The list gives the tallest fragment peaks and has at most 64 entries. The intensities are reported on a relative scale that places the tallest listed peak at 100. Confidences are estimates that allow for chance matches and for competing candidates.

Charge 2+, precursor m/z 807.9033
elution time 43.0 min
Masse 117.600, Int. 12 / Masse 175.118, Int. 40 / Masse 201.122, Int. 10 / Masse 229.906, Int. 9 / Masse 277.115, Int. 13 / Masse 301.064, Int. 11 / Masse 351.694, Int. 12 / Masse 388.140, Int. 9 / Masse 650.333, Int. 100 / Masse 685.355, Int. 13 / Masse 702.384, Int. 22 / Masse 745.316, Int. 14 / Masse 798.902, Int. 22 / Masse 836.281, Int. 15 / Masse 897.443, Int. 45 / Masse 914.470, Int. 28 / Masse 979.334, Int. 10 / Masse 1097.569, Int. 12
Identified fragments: {"y1+": 175.118, "b2+": 201.122, "y11++": 650.333, "y5-NH3+": 685.355, "y5+": 702.384, "precursor-H2O++": 798.902, "y7-NH3+": 897.443, "y7+": 914.470}
Top candidate: ISDGQSLPDELRER (fairly high)
Elemental formula: C66H111N21O26 | Mass error: -5.5 ppm | From protein: Putative periplasmic serine endoprotease DegP-like (NITMOv2_0222, A0A0K2G6R1) | Residues: 73-86 | Neutral mass: 1613.792 Da

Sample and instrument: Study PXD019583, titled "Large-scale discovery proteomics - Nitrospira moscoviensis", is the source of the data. Sample from Nitrospira moscoviensis. Recorded for this sample: run type: fraction series; strain: M-1; genome: NZ_CP011801.1; material: cells; medium: NOB mineral salts medium with nitrite; setting: membrane bioreactor, steady state; extract: soluble protein fraction, high pH reversed-phase fractionated; fraction: high pH fraction 2. Cleaved with trypsin. Instrument: Q Exactive.